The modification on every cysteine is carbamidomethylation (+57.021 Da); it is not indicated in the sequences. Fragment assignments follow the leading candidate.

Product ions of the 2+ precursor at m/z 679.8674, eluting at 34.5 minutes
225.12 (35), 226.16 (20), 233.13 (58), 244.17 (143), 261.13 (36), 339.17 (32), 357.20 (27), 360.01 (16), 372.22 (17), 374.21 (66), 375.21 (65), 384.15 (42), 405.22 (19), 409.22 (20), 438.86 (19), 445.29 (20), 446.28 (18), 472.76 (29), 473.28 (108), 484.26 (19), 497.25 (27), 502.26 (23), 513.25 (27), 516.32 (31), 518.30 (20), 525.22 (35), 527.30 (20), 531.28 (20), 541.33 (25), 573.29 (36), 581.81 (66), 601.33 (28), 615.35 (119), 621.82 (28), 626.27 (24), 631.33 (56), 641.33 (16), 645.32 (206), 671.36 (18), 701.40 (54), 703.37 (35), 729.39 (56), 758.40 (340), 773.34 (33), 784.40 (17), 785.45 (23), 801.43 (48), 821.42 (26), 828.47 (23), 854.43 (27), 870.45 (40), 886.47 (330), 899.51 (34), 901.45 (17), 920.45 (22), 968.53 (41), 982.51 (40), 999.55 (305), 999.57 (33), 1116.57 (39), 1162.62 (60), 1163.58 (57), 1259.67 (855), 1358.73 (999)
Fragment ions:
244.17  y2
531.28  y5
645.32  y6
758.40  y7
886.47  y8
999.55  y9
1162.62  y10
581.81  y10^2
1259.67  y11
473.28  b4
601.33  b5
828.47  b7
899.51  b8
226.16  y2-H2O
982.51  y9-NH3
573.29  y10-NH3^2
621.82  y11-NH3^2
968.53  b9-H2O
671.36  parent-NH3^2
1358.73  parent
233.13  internal-PY-CO
261.13  internal-PY
374.21  internal-PYL
405.22  internal-YLQ
502.26  internal-PYLQ
518.30  internal-YLQL
615.35  internal-PYLQL
Proposed peptides:
1) VPYLQLNASEPK - 99%
Elemental formula: C62H99N15O19
Calculated monoisotopic mass: 1357.7242 Da
Bonds covered: 9 of 11
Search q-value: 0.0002
Species: Caulobacter vibrioides
Measured neutral mass: 1357.720 Da
Termini: one end was not made by the enzyme

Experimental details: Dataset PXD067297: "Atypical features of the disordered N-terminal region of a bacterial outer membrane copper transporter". Organism of origin: Caulobacter vibrioides NA1000. Protein digestion was performed with trypsin. Mass spectrometer: timsTOF Pro.